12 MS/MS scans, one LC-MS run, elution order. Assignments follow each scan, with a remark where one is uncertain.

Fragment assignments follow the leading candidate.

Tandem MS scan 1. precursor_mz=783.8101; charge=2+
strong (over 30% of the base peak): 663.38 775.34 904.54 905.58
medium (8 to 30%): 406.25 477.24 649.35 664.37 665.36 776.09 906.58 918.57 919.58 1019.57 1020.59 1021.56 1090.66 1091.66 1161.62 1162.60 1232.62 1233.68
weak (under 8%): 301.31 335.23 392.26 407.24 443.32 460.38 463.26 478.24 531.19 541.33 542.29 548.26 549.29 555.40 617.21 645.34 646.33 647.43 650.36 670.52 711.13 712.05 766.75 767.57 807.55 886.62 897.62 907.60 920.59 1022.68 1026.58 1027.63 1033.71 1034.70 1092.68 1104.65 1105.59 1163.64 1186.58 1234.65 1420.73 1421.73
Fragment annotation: 541.33 (y4), 670.52 (y5 +E), 807.55 (y6 +H), 904.54 (y7 +P), 1019.57 (y8 +D), 1090.66 (y9 +A), 1161.62 (y10 +A), 1232.62 (y11 +A), 335.23 (b2 +C[Carbamidomethyl]C[Propionamide]), 406.25 (b3 +A), 477.24 (b4 +A), 548.26 (b5 +A), 663.38 (b6 +D), 1026.58 (b9 +PHE), 1186.58 (b10 +C[Carbamidomethyl]), 1420.73 (b12 +YA), 886.62 (y7-H2O), 645.34 (b6-H2O), 646.33 (b6-NH3), 407.24 (b3 M+1), 478.24 (b4 M+1), 542.29 (y4 M+1), 549.29 (b5 M+1), 647.43 (b6-NH3 M+1), 664.37 (b6 M+1), 905.58 (y7 M+1), 1020.59 (y8 M+1), 1027.63 (b9 M+1), 1162.60 (y10 M+1), 1233.68 (y11 M+1), 1421.73 (b12 M+1)
Proposed sequence: C[Carbamidomethyl]C[Propionamide]AAADPHEC[Carbamidomethyl]YAK
Estimated probability: 90%

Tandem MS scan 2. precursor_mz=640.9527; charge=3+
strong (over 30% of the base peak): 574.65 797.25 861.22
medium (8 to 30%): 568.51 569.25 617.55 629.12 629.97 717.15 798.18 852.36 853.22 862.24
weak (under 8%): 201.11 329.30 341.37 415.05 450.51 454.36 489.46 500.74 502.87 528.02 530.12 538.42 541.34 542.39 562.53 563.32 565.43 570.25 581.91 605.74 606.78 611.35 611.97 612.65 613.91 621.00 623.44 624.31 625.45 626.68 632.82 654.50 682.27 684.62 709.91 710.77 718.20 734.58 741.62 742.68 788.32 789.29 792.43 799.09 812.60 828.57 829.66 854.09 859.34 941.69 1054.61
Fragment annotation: 541.34 (y5), 654.50 (y6 +I), 741.62 (y7 +S), 828.57 (y8 +S), 415.05 (y8++), 565.43 (y11++ +ETA), 709.91 (y13++ +C[Carbamidomethyl]E), 797.25 (y14++ +C[Propionamide]), 861.22 (y15++ +Q), 574.65 (y15+++), 617.55 (y16+++ +E), 201.11 (b2 +AE), 329.30 (b3 +Q), 568.51 (y15-H2O+++), 502.87 (b8-H2O++), 538.42 (b9-H2O++), 581.91 (b10-H2O++), 625.45 (b11-H2O++), 852.36 (y15-H2O++ or y15-NH3++), 542.39 (y5 M+1), 742.68 (y7 M+1), 829.66 (y8 M+1)
Proposed sequence: AEQC[Propionamide]C[Carbamidomethyl]EETASSISLHGK
Estimated probability: 90%

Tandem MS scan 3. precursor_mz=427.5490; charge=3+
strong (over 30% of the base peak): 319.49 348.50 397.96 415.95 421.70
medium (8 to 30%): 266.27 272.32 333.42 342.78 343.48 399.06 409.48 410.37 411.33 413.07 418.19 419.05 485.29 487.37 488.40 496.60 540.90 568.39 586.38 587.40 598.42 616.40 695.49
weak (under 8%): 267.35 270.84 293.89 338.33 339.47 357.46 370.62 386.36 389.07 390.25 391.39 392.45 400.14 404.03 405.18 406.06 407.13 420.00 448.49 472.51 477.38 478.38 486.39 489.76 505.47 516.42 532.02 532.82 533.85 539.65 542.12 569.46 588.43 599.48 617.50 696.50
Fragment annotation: 272.32 (y2 +PR), 386.36 (y3 +N), 487.37 (y4 +T), 598.42 (y5 +E[Dehydrated]), 695.49 (y6 +P), 348.50 (y6++), 338.33 (b3 +HSI), 485.29 (b4 +F), 586.38 (b5 +T), 397.96 (b7++ +PE[Dehydrated]), 568.39 (b5-H2O), 333.42 (b6-H2O++), 421.70 (precursor-H2O+++), 486.39 (b4 M+1), 488.40 (y4 M+1), 569.46 (b5-H2O M+1), 696.50 (y6 M+1)
Proposed sequence: HSIFTPE[Dehydrated]TNPR
Estimated probability: 70%
Other contenders: HSIFT[Dehydrated]PETNPR - 5%; HSIFTPET[Dehydrated]NPR - 5%

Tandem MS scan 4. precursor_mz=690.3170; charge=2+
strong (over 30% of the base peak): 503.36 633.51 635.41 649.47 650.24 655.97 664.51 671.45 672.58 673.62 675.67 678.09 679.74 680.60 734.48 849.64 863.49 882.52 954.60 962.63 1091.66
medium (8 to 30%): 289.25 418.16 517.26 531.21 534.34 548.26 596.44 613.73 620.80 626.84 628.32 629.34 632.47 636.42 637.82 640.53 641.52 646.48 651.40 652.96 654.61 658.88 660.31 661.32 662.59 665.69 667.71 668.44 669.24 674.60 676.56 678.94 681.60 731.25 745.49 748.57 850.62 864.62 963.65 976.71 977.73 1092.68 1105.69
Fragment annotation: 548.26 (y4), 649.47 (y5 +T), 748.57 (y6 +V), 863.49 (y7 +D), 976.71 (y8 +L), 1105.69 (y9 +E), 633.51 (y10++ +C[Carbamidomethyl]), 517.26 (b4), 731.25 (b6 +DV), 632.47 (b5 or y5-NH3), 864.62 (y7 M+1), 977.73 (y8 M+1)
Proposed sequence: NC[Carbamidomethyl]ELDVTC[Propionamide]NIK
Estimated probability: 40%

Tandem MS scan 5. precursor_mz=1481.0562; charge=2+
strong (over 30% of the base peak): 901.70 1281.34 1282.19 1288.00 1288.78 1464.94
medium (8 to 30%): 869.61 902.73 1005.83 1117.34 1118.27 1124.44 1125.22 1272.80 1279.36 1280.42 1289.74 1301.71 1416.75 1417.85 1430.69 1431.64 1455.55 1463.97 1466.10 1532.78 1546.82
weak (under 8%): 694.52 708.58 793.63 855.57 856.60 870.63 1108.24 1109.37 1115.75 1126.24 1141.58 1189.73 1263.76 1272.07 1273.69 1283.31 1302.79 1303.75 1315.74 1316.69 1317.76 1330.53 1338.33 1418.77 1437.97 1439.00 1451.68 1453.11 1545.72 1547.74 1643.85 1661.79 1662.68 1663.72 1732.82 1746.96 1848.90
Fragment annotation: 708.58 (y6), 855.57 (y7 +F), 1141.58 (y10 +GND), 1416.75 (y12 +DC[Carbamidomethyl]), 1115.75 (b9), 1430.69 (b12 +DAE), 1545.72 (b13 +D), 1301.71 (y11 or b11), 856.60 (y7 M+1), 1417.85 (y12 M+1), 1431.64 (b12 M+1)
Proposed sequence: QC[Carbamidomethyl]VPTEPC[Propionamide]EDAEDDC[Carbamidomethyl]GNDFQC[Carbamidomethyl]STGR
Estimated probability: 35%

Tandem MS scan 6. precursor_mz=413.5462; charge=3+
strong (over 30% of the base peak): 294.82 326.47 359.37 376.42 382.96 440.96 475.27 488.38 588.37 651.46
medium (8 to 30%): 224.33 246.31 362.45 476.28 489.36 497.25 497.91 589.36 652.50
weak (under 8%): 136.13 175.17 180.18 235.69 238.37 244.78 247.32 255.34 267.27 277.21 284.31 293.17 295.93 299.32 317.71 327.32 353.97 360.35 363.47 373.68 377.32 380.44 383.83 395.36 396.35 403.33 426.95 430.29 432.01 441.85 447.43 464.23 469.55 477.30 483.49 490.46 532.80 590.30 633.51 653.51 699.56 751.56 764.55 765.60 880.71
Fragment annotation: 362.45 (y3 +QSK), 475.27 (y4 +I), 238.37 (y4++), 294.82 (y5++ +L), 751.56 (y6 +Y), 376.42 (y6++), 880.71 (y7 +Q[Deamidated]), 440.96 (y7++), 359.37 (b4), 488.38 (b5 +Q[Deamidated]), 244.78 (b5++), 651.46 (b6 +Y), 326.47 (b6++), 764.55 (b7 +L), 382.96 (b7++), 360.35 (b4 M+1), 363.47 (y3 M+1), 476.28 (y4 M+1), 489.36 (b5 M+1), 652.50 (b6 M+1), 765.60 (b7 M+1)
Proposed sequence: ATADQ[Deamidated]YLIQSK
Estimated probability: 25%
Other contenders: ATADQ[Deamidated]LYIQSK - 10%

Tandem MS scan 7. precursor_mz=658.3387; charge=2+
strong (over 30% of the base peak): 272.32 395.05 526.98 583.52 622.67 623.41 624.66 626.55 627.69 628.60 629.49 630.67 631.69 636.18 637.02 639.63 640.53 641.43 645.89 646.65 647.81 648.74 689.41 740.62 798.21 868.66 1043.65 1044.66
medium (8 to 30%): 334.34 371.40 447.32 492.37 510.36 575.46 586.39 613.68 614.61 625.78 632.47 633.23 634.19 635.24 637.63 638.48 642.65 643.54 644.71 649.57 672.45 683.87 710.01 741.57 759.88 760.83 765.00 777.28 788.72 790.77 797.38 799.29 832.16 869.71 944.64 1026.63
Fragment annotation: 272.32 (y2 +PR), 371.40 (y3 +V), 626.55 (y6 +PSA), 740.62 (y7 +N), 868.66 (y8 +Q), 526.98 (y10++ +AL), 334.34 (b3 +DFA), 447.32 (b4 +L), 575.46 (b5 +Q), 689.41 (b6 +N), 944.64 (b9 +PSA), 1043.65 (b10 +V), 672.45 (b6-NH3), 1026.63 (b10-NH3), 648.74 (precursor-H2O++), 741.57 (y7 M+1), 869.71 (y8 M+1), 1044.66 (b10 M+1)
Proposed sequence: DFALQNPSAVPR isolated at M+1
Estimated probability: 60%

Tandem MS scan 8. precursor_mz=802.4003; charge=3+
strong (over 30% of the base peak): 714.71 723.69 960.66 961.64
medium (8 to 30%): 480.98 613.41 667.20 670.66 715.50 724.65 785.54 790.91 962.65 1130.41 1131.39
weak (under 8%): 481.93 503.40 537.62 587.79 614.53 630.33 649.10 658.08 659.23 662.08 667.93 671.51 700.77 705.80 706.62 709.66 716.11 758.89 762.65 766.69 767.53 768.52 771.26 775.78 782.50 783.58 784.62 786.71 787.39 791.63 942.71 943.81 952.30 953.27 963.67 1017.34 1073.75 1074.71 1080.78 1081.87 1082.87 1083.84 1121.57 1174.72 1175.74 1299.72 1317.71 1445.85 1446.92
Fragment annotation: nothing assigned
Proposed sequence: no reliable match

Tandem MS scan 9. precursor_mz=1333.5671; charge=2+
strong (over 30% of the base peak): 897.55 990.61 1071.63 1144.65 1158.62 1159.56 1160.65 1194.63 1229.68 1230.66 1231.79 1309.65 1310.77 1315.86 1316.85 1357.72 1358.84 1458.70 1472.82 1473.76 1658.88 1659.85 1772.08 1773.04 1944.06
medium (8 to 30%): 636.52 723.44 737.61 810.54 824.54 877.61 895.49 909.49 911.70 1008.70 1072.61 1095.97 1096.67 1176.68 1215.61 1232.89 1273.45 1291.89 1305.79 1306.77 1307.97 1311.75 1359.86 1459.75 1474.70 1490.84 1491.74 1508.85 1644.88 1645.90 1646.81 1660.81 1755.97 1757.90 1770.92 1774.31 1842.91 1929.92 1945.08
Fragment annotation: 810.54 (y7), 897.55 (y8 +S), 1071.63 (y9 +C[Propionamide]), 1158.62 (y10 +S), 1229.68 (y11 +A), 1357.72 (y12 +Q), 1472.82 (y13 +D), 1658.88 (y14 +W), 1772.08 (y15 +I), 1944.06 (y17 +GD), 1231.79 (y22++), 895.49 (b9), 1008.70 (b10 +I), 1194.63 (b11 +W), 1309.65 (b12 +D), 1508.85 (b14 +QA), 990.61 (b10-H2O), 1176.68 (b11-H2O), 1490.84 (b14-H2O), 636.52 (y5 or b6), 723.44 (b7 or y6), 877.61 (b9-H2O or y15-H2O++), 1072.61 (y9 M+1), 1159.56 (y10 M+1), 1230.66 (y11 M+1), 1310.77 (b12 M+1), 1473.76 (y13 M+1), 1659.85 (y14 M+1), 1773.04 (y15 M+1), 1945.08 (y17 M+1)
Proposed sequence: FGGTIC[Carbamidomethyl]SGDIWDQASC[Propionamide]SSSTTC[Carbamidomethyl]VR
Estimated probability: 90%

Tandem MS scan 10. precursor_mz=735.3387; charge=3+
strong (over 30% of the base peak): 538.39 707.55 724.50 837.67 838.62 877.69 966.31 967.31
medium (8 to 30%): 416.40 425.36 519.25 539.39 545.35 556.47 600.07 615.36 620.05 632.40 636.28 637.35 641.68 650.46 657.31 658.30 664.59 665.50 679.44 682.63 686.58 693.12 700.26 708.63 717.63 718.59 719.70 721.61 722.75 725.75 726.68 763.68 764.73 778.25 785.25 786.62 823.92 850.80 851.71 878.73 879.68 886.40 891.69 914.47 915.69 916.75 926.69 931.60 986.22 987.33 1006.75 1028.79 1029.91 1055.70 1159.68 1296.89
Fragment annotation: 636.28 (y5), 707.55 (y6 +A), 877.69 (y8 +GI), 1006.75 (y9 +E), 641.68 (y11++ +KF), 763.68 (y13++ +PF), 850.80 (y14++ +C[Propionamide]), 886.40 (y15++ +A), 966.31 (y16++ +C[Carbamidomethyl]), 679.44 (b5), 600.07 (b9++), 664.59 (b10++ +E), 693.12 (b11++ +G), 785.25 (b13++ +IA), 986.22 (b16++ +C[Carbamidomethyl]EI), 1029.91 (b17++ +S), 416.40 (b3-H2O), 637.35 (y5 M+1), 708.63 (y6 M+1), 878.73 (y8 M+1)
Proposed sequence: C[Carbamidomethyl]LC[Carbamidomethyl]AC[Propionamide]PFKFEGIAC[Carbamidomethyl]EISK
Estimated probability: 90%

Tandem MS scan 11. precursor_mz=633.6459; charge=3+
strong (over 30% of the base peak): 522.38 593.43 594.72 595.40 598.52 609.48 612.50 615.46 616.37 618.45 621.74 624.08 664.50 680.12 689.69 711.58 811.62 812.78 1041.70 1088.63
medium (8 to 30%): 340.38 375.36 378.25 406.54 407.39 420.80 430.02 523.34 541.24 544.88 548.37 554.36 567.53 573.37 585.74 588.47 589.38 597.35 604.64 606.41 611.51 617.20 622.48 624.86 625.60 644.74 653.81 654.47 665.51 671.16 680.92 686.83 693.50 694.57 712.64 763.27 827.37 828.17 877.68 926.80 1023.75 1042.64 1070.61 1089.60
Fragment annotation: 375.36 (y3 +VEK), 522.38 (y4 +F), 593.43 (y5 +A), 664.50 (y6 +A), 811.62 (y7 +F), 406.54 (y7++), 1041.70 (y9 +DD), 594.72 (y10++ +M[Oxidation]), 680.12 (y12++ +AV), 612.50 (b5), 711.58 (b6 +V), 430.02 (b7++ +M[Oxidation]), 1088.63 (b9 +DD), 544.88 (b9++), 618.45 (b10++ +F), 689.69 (b12++ +AA), 763.27 (b13++ +F), 693.50 (b6-H2O), 1070.61 (b9-H2O), 665.51 (y6 M+1), 712.64 (b6 M+1), 1042.64 (y9 M+1), 1089.60 (b9 M+1)
Proposed sequence: EQLK[Acetyl]AVM[Oxidation]DDFAAFVEK
Estimated probability: 90%

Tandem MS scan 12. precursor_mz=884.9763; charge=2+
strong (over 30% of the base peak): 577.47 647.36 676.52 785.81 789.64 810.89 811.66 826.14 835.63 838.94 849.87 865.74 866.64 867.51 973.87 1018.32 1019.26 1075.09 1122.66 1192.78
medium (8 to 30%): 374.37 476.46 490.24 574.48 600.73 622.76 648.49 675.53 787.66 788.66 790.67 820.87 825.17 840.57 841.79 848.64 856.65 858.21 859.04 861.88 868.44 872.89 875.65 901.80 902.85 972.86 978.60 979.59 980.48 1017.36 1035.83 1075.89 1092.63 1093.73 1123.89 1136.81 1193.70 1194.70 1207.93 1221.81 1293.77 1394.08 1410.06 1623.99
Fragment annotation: 676.52 (y6), 789.64 (y7 +L), 973.87 (y9 +AL), 1136.81 (y10 +Y), 1207.93 (y11 +A), 1410.06 (y13 +TT), 867.51 (b8), 1093.73 (b10 +LL), 790.67 (y7 M+1), 868.44 (b8 M+1)
Proposed sequence: MVETTAYALLTSLN[Deamidated]LK
Estimated probability: 80%

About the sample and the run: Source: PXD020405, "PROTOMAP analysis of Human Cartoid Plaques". The origin of the sample is Homo sapiens. The sample: material: carotid atherosclerotic plaque tissue; clinical group: carotid atherosclerosis; method: SDS-PAGE in-gel tryptic digest, label-free LC-MS/MS; fraction: gel band 160701145910. Cleaved with trypsin. These are CID spectra. Fragments were measured at unit resolution, so match them within 0.5 m/z.